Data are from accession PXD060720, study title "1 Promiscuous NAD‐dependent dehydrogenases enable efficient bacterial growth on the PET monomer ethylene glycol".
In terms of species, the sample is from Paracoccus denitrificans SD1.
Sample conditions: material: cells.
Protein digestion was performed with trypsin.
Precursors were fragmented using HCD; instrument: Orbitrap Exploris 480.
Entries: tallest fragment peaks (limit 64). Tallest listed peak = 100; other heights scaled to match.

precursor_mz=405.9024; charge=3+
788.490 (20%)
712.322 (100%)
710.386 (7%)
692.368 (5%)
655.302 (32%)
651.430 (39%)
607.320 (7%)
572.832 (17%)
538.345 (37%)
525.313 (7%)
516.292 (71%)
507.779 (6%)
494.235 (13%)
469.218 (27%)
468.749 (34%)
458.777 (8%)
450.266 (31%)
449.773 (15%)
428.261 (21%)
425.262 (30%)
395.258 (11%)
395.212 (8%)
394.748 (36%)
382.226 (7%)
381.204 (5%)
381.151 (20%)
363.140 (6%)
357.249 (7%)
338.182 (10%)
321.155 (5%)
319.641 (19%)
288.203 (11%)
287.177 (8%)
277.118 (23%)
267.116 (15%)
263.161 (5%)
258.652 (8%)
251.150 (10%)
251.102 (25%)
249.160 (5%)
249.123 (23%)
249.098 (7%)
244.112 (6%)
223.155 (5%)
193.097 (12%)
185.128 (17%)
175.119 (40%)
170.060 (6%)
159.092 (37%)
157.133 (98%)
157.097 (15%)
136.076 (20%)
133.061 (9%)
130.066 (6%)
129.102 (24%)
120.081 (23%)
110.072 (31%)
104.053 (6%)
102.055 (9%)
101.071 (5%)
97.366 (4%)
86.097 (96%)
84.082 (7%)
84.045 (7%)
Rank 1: ALDQHLIHLR (99%)
Modified residues: none; Intensity explained: 51%; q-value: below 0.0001; Protein's organism: Paracoccus denitrificans; Precursor neutral mass: 1214.685 Da; Stretches of unproven order: none
Fragment assignments:
m/z 157.133: a2
m/z 86.097: Imm-L/I
m/z 516.292: y8²⁺
m/z 175.119: y1
m/z 651.430: y5
m/z 538.345: y4
m/z 394.748: y6²⁺
m/z 110.072: Imm-H
m/z 450.266: y7-NH3²⁺
m/z 425.262: y3
m/z 788.490: y6
m/z 381.151: internal DQH
m/z 572.832: y9²⁺
m/z 185.128: b2
m/z 494.235: internal LDQH
m/z 288.203: y2
m/z 251.150: internal HL
m/z 458.777: y7²⁺
m/z 84.045: Imm-Q-NH3
m/z 382.226: y9³⁺
m/z 507.779: y8-NH3²⁺
m/z 101.071: Imm-Q
m/z 223.155: internal HL-CO